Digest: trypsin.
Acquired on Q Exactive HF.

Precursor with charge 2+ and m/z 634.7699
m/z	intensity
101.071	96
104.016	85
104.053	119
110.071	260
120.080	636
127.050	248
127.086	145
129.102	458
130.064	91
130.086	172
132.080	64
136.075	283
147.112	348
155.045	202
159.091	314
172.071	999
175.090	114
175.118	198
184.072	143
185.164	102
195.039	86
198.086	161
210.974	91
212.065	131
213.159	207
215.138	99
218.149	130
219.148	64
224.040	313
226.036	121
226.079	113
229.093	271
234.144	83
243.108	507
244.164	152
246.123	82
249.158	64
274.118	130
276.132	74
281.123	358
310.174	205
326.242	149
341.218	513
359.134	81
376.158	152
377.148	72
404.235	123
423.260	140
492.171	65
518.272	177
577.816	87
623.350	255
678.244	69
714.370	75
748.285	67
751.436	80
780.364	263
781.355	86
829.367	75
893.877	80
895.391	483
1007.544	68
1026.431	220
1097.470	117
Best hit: GNAMDFDNWAK (0.99)
Monoisotopic mass: 1267.5292 Da; Explained intensity: 44%; Cleavages seen: 7 of 10; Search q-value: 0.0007; Order not fixed by the main ion series: G1-N2, F6-D7, N8-W9
Peak identities: b2 (172.071); Imm-F (120.080); b3 (243.108); y7 (895.391); y1-H2O (129.102); y1 (147.112); Imm-W (159.091); y6 (780.364); y8 (1026.431); b2-NH3 (155.045); y4 (518.272); y1-NH3 (130.086); y2 (218.149); Imm-M (104.053); y9 (1097.470); b3-NH3 (226.079); int. DFDN (492.171)